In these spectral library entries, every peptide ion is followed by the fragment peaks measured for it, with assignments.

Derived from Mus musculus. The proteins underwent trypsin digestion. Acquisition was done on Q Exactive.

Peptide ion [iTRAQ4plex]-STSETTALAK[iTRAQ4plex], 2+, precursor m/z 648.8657
110.071 (8) 133.061 (6) 144.106 (9)
145.108 (61)[intact tag] 175.119 (15) 204.145 (12)[a1]
207.138 (18) 228.182 (9) 230.113 (25)
230.198 (13) 232.141 (26)[b1] 244.177 (5)
256.129 (6) 258.090 (6) 258.193 (31)
278.175 (11) 291.215 (100)[y1] 305.194 (5)[a2]
327.215 (7) 333.190 (9)[b2] 345.224 (8)[y2-NH3]
362.252 (76)[y2] 372.132 (7) 373.117 (6)
373.140 (8) 374.120 (9) 388.268 (5)
390.144 (22) 390.232 (14) 390.284 (8)
391.147 (35) 391.232 (18) 392.143 (9)
392.226 (10)[a3] 402.210 (11)[b3-H2O] 405.262 (5)
418.224 (37) 419.227 (65) 420.222 (24)[b3]
475.337 (35)[y3] 521.267 (9)[a4] 531.254 (10)[b4-H2O]
546.374 (27)[y4] 549.264 (27)[b4] 585.300 (26)
630.859 (5) 631.307 (34) 639.863 (8)[precursor-H2O^2+]
689.318 (6) 707.327 (5) 715.340 (11)
733.349 (17)[b6-H2O] 748.470 (26)[y6] 751.359 (8)[b6]
778.369 (6) 804.387 (21)[b7-H2O] 816.434 (10)
822.397 (15)[b7] 877.515 (10)[y7] 935.479 (6)[b8]
964.544 (14)[y8] 1065.595 (10)[y9] 1134.620 (6)
1152.624 (34)
Probability: 0.99

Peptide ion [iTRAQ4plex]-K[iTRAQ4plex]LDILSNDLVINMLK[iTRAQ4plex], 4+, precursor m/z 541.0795
104.053 (2)[imm. M] 120.081 (5) 136.076 (5)
145.108 (5)[intact tag] 159.092 (2) 170.092 (2)
175.119 (3) 183.149 (2) 185.092 (3)
185.165 (2) 218.096 (2) 228.134 (5)[internal-IN]
228.182 (2) 258.193 (3) 259.152 (7)
291.215 (28)[y1] 298.176 (3) 308.196 (2)
317.109 (4)[internal-SND] 322.210 (2) 323.212 (18)[b3^2+]
348.236 (3) 359.175 (2)[internal-INM] 379.754 (10)[b4^2+]
404.299 (21)[y2] 422.299 (3) 428.298 (8)
430.193 (2)[internal-LSND] 436.297 (13)[b5^2+] 438.283 (5)
441.294 (2) 469.289 (8) 470.806 (3)[b6-H2O^2+]
479.812 (5)[b6^2+] 513.388 (2) 521.315 (6)
527.829 (3)[b7-H2O^2+] 533.251 (2) 535.339 (11)[y3]
536.834 (6)[b7^2+] 543.276 (2) 585.340 (3)[b8-H2O^2+]
585.835 (7)[b8-NH3^2+] 593.346 (8)[y9-H2O^2+] 593.847 (11)[y9-H2O^2+ isotope]
594.347 (100)[b8^2+] 601.366 (2) 615.399 (2)
616.402 (3) 632.356 (5)[y4-NH3] 636.892 (2)
639.395 (3) 645.418 (10)[b3] 649.383 (17)[y4]
650.889 (10)[b9^2+] 698.329 (3) 700.425 (2)[b10^2+]
734.432 (4) 745.440 (3)[y5-NH3] 758.502 (7)[b4]
762.467 (8)[y5] 871.586 (5)[b5] 937.553 (2)
1187.687 (9)[b8]
Probability: 0.99